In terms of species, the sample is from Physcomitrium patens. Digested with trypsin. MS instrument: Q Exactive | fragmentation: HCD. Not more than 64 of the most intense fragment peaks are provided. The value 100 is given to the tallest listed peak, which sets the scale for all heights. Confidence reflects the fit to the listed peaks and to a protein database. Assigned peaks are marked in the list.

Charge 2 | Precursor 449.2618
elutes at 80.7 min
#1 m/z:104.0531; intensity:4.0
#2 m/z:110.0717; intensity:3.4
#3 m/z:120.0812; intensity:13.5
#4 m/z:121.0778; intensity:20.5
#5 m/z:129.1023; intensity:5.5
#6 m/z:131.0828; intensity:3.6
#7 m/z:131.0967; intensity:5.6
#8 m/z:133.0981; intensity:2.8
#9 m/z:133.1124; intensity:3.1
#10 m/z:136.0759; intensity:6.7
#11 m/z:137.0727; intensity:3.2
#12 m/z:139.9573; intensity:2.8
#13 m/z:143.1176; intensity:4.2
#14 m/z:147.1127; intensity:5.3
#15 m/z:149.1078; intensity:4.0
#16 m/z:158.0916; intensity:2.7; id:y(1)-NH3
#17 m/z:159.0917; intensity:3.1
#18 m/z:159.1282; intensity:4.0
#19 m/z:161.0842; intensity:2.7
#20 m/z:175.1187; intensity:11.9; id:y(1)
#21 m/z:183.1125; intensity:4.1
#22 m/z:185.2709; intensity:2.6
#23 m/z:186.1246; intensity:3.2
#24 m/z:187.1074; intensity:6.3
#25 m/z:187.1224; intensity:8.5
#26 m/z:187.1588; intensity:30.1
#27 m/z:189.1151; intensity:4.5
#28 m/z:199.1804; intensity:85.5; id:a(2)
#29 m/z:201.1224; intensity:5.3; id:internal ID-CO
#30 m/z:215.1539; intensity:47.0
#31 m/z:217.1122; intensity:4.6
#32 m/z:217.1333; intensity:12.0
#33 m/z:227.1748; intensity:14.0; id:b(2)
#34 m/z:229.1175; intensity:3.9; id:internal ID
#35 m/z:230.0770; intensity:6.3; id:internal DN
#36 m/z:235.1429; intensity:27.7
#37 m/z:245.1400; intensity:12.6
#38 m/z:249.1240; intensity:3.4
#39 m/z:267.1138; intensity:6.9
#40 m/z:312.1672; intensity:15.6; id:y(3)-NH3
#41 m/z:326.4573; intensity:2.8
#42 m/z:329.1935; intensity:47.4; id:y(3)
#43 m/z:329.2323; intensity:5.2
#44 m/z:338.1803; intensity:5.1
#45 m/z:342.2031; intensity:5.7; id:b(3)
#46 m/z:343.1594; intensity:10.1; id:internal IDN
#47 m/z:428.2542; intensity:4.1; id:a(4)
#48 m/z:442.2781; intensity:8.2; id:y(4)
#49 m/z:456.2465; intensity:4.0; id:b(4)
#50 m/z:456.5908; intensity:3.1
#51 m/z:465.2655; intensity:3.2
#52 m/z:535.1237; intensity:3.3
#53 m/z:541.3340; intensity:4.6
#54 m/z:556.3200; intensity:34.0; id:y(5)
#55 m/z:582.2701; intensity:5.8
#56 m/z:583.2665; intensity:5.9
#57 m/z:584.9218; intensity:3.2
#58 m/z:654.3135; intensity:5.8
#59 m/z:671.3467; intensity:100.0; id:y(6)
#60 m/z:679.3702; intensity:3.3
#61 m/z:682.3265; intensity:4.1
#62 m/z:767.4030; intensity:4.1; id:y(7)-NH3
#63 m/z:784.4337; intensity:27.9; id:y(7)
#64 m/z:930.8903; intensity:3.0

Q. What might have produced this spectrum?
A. IIDNIPGR
How sure: near certain

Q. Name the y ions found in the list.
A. y1, y3, y4, y5, y6 and y7.

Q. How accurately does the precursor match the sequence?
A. Theoretical m/z 449.2613; mass error +1.2 ppm.

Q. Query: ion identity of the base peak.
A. The peak at m/z 671.3467 is y(6): the last 6 residues (DNIPGR), charge 1+.

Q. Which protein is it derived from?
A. alanine transaminase (LOC112278870, A0A2K1L012), residues 168 to 175.